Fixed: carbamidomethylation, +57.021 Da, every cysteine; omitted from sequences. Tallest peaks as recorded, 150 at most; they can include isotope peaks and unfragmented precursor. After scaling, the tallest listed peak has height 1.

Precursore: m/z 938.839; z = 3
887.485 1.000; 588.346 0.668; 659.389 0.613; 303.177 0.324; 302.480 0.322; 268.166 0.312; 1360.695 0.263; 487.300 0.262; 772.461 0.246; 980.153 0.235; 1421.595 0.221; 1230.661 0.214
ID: LTAAVGTRPGAEALFEETIDLATAIGAR (90%)
Calculated monoisotopic mass: 2813.4923 Da | Intensity explained: 78% | Bond coverage: 7 of 27 | Precursor neutral mass: 2813.495 Da | Order not fixed by the main ion series: L1-E16, E17-I19, A24-I25, G26-R28
Fragment ions:
y9	887.49
y6	588.35
y7	659.39
y3	303.18
b3-H2O	268.17
y5	487.30
y8	772.46
y12	1230.66

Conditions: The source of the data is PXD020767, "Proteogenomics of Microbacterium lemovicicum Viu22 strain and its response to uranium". The sample comes from Microbacterium sp. LEw-1055. For digestion, trypsin was used. Instrument | Q Exactive HF.